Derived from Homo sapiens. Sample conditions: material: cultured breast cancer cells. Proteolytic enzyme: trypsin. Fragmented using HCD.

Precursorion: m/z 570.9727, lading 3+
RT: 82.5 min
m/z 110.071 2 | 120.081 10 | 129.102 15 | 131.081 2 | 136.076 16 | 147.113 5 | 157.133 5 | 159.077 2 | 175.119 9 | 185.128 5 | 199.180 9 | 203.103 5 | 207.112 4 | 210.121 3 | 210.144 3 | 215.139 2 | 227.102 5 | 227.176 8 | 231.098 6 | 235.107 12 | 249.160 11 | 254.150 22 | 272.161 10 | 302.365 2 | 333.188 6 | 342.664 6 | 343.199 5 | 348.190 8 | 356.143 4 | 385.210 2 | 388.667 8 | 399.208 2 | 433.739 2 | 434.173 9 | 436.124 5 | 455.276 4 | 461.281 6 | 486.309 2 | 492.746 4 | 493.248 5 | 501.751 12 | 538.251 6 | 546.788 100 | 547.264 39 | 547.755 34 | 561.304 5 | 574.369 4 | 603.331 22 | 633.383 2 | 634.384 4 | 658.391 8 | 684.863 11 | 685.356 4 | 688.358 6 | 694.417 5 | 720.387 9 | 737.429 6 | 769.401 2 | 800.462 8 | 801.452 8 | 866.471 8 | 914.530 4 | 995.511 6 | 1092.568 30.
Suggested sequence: GTLAYLPEEYIKTGR
Probability: 99%
Other candidates: -
Calculated mass: 1709.8988 Da
Matched intensity: 54%
Bonds covered: 12 of 14
Source protein: Interleukin-1 receptor-associated kinase 1 (IRAK1, P51617)
Residues: 386-400
Taxon: Homo sapiens
Measured neutral mass: 1709.896 Da
Identified fragments: 175.119 -> y1, 333.188 -> y3, 461.281 -> y4, 574.369 -> y5, 737.429 -> y6, 866.471 -> y7, 433.739 -> y7++, 995.511 -> y8, 1092.568 -> y9, 546.788 -> y9++, 603.331 -> y10++, 684.863 -> y11++, 720.387 -> y12++, 159.077 -> b2, 272.161 -> b3, 343.199 -> b4, 254.150 -> b3-H2O, 131.081 -> a2, 157.133 -> LA-CO internal, 185.128 -> LA internal, 207.112 -> AY-CO internal, 215.139 -> TL internal, 227.102 -> PE internal, 235.107 -> AY internal, 348.190 -> LAY internal, 356.143 -> PEE internal, 136.076 -> Imm-Y